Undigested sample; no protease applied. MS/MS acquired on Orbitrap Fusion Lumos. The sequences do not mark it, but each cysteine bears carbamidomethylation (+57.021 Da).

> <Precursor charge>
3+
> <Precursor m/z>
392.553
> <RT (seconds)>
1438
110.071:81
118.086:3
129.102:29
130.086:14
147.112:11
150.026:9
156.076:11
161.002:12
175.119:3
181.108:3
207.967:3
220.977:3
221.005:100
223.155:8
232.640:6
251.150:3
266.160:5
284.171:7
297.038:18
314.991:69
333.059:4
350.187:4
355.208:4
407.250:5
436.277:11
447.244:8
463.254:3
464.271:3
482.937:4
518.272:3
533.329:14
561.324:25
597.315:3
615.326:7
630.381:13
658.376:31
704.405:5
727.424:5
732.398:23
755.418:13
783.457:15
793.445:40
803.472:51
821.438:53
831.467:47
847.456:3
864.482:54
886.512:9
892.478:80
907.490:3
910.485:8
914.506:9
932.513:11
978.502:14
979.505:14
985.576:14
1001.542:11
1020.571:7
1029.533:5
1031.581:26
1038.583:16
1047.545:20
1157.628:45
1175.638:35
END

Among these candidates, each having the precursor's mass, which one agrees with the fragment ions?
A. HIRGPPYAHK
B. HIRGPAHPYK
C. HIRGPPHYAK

HIRGPPYAHK (A).

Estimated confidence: 99%
Marked peaks: 110.071 is imm(H) | 129.102 is y1-H2O | 130.086 is y1-NH3 | 147.112 is y1 | 223.155 is a2 | 232.640 is b4++ | 251.150 is b2 | 266.160 is y2-H2O | 284.171 is y2 | 355.208 is y3 | 407.250 is b3 | 436.277 is a4 | 447.244 is b4-NH3 | 463.254 is y8++ | 464.271 is b4 | 518.272 is y4 | 533.329 is a5 | 561.324 is b5 | 615.326 is y5 | 630.381 is a6 | 658.376 is b6 | 793.445 is a7 | 821.438 is b7 | 864.482 is a8 | 892.478 is b8 | 1001.542 is a9 | 1029.533 is b9 | 1038.583 is y9 | 1175.638 is p